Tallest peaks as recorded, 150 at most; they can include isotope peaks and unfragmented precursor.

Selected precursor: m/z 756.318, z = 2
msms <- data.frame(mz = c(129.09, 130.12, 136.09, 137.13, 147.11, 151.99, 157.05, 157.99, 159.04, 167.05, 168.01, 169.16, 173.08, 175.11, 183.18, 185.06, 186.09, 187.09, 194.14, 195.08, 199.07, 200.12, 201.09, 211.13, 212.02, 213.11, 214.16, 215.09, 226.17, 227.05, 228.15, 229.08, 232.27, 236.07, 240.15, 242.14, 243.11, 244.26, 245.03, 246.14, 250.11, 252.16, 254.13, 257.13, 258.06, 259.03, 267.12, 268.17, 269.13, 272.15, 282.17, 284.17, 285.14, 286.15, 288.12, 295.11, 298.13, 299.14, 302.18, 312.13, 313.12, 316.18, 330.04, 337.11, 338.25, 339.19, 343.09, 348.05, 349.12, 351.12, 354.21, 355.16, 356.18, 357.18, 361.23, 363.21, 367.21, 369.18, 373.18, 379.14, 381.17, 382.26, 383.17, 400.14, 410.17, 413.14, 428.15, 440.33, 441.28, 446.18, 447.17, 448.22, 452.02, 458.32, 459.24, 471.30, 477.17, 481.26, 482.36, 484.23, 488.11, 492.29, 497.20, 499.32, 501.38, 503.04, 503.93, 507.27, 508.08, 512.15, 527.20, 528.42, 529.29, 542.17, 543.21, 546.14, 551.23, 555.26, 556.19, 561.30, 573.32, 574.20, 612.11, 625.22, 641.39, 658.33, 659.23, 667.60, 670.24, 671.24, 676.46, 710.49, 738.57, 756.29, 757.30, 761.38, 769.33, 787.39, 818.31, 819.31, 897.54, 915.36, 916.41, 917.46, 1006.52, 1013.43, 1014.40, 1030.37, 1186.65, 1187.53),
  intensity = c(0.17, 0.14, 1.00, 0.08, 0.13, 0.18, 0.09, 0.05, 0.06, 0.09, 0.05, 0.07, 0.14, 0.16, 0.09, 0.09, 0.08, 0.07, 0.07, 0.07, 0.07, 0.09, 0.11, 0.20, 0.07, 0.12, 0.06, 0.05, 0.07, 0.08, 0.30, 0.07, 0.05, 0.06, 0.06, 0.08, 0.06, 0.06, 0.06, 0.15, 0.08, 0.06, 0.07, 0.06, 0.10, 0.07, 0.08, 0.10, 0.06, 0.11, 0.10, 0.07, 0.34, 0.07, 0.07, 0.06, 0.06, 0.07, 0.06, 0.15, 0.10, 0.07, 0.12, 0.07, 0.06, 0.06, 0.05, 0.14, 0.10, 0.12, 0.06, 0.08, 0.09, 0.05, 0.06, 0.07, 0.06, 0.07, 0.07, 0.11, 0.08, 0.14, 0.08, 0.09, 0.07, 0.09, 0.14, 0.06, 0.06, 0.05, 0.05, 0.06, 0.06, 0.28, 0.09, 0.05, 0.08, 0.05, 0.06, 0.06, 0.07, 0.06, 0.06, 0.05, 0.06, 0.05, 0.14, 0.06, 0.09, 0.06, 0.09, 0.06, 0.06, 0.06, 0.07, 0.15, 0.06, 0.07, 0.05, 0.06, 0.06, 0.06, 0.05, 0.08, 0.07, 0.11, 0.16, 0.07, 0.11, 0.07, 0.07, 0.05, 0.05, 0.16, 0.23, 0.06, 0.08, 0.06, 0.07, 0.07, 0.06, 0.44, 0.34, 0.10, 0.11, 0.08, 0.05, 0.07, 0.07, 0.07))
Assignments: 915.36 y(9)-H3PO4+; 285.14 b(3)+; 228.15 b(2)+; 458.32 y(4)+; 211.13 b(2)-NH3+; 129.09 y(1)-H2O+; 246.14 y(2)+; 147.11 y(1)+; 658.33 y(6)-H3PO4+; 268.17 b(3)-NH3+; 527.20 y(5)-H3PO4+; 356.18 a(4)+; 200.12 a(2)+; 459.24 y(4)+ iso1; 1013.43 y(9)+; 625.22 y(5)+; 267.12 b(3)-H2O+; 1030.37 y(10)-H3PO4+; 818.31 y(8)-H3PO4+; 367.21 b(4)-NH3+; 361.23 y(3)+; 761.38 y(7)-H3PO4+; 257.13 a(3)+; 1014.40 y(9)+ iso1; 481.26 b(5)-H2O+; 499.32 b(5)+; 471.30 a(5)+
Sequence: VQGVDPGCMS(+79.97)PDVK
Confidence: 99%
Lower-ranked matches: none close
Calculated monoisotopic mass: 1510.6197 Da; Cleavages seen: 8 of 13; Source protein: LIM domain kinase 1 (Limk1, P53668); Organism: Mus musculus

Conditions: The origin of the sample is Mus musculus. Spectra were acquired on Orbitrap Fusion Lumos. Expect fragment mass errors of up to 0.5 m/z.